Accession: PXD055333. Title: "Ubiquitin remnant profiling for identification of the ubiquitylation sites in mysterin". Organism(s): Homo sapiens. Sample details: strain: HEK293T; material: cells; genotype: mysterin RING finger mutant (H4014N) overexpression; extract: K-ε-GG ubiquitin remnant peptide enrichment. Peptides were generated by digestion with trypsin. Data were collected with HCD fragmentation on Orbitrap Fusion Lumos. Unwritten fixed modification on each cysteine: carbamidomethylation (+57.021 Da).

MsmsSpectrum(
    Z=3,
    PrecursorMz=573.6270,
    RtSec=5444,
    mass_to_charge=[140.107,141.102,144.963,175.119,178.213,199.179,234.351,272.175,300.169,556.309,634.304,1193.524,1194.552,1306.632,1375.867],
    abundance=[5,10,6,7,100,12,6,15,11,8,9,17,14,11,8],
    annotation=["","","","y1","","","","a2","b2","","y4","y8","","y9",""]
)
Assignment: LWLLDDSK(gg)SWWR
Match confidence: 0.90
Chemical formula: C81H115N21O21 | Calculated mass: 1717.8576 Da | Precursor error: +0.9 ppm | Intensity explained: 29% | Bond coverage: 5 of 11 | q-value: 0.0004 | From protein: SH2/SH3 adapter protein NCK1 (NCK1, P16333) | Location: 29-40 | Stretches of unproven order: L1-W2, D5-K8, S9-W11